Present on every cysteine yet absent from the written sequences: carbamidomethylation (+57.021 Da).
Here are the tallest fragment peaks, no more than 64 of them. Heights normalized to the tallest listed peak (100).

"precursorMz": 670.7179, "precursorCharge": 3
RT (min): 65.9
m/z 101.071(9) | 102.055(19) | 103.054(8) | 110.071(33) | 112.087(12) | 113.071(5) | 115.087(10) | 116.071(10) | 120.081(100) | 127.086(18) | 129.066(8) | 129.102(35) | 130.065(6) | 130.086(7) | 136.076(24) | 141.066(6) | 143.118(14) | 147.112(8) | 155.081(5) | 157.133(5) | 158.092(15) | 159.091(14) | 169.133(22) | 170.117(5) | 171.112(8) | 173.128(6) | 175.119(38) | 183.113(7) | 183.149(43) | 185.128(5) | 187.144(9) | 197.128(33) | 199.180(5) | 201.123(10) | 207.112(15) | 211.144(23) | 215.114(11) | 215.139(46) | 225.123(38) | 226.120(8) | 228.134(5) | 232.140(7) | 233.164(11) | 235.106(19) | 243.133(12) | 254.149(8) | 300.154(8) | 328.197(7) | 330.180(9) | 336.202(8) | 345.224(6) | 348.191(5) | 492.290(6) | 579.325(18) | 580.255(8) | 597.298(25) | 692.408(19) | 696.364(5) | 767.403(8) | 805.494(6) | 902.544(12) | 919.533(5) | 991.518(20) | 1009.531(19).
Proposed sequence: ELGLPVREDVPIISFIGR [99%]
Mods: none | Theoretical neutral mass: 2009.1310 Da | Precursor error: +0.5 ppm | Matched intensity: 69% | Bond coverage: 11 of 17 | Observed mass: 2009.132 Da
Ions assigned: 175.12 -> y1+ +R, 232.14 -> y2+ +G, 345.22 -> y3+ +I, 492.29 -> y4+ +F, 579.33 -> y5+ +S, 692.41 -> y6+ +I, 805.49 -> y7+ +I, 902.54 -> y8+ +P, 243.13 -> b2+ +EL, 300.15 -> b3+ +G, 1009.53 -> b9+, 158.09 -> y1-NH3+, 215.11 -> y2-NH3+, 328.20 -> y3-NH3+, 225.12 -> b2-H2O+, 991.52 -> b9-H2O+, 102.06 -> a1+, 215.14 -> a2+, 143.12 -> internal LG-CO, 169.13 -> internal PV-CO, 171.11 -> internal LG, 173.13 -> internal IS-CO, 183.11 -> internal IS-H2O, 183.15 -> internal LP-CO, 197.13 -> internal PV, 201.12 -> internal IS, 207.11 -> internal SF-CO, 211.14 -> internal LP, 235.11 -> internal SF, 330.18 -> internal ISF-H2O, 348.19 -> internal ISF, 597.30 -> internal PVRED, 696.36 -> internal PVREDV, 112.09 -> immonium R-NH3, 120.08 -> immonium F

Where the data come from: For digestion, trypsin was used. Peptide fragmentation: HCD.